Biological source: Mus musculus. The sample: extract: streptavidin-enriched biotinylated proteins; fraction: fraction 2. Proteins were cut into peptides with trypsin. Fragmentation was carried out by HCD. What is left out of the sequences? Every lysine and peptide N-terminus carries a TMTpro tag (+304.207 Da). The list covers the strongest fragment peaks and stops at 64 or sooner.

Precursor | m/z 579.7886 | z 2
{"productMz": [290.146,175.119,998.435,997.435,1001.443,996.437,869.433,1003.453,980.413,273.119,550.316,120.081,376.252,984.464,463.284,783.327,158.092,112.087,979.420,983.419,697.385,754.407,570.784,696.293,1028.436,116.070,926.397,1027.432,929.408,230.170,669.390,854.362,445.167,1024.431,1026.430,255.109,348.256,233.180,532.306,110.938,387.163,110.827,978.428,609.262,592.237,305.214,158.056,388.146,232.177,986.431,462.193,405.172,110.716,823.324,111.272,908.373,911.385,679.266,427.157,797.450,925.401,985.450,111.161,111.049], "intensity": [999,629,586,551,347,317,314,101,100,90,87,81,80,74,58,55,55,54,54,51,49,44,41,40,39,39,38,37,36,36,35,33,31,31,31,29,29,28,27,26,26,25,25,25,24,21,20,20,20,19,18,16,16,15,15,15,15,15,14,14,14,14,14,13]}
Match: ASSFGDDR
Match probability: 0.99
Calculated mass: 1157.5638 Da
Precursor error: -1.0 ppm
Matched intensity: 52%
Backbone bonds with an ion: 7 of 7
Organism: Mus musculus
Observed mass: 1157.563 Da
Termini: one end was not made by the enzyme
Residues the ladder does not order: none
Annotation: 290.15 y2; 175.12 y1; 869.43 b6; 273.12 y2-NH3; 550.32 b3; 120.08 immonium F; 376.25 b1; 984.46 b7; 463.28 b2; 783.33 y7; 158.09 y1-NH3; 112.09 immonium R-NH3; 697.39 b4; 754.41 b5; 570.78 parent-H2O^2; 696.29 y6; 669.39 a4; 445.17 y4-NH3; 348.26 a1; 532.31 b3-H2O; 387.16 y3-H2O; 609.26 y5; 592.24 y5-NH3; 305.21 intact tag; 388.15 y3-NH3; 462.19 y4; 405.17 y3; 679.27 y6-NH3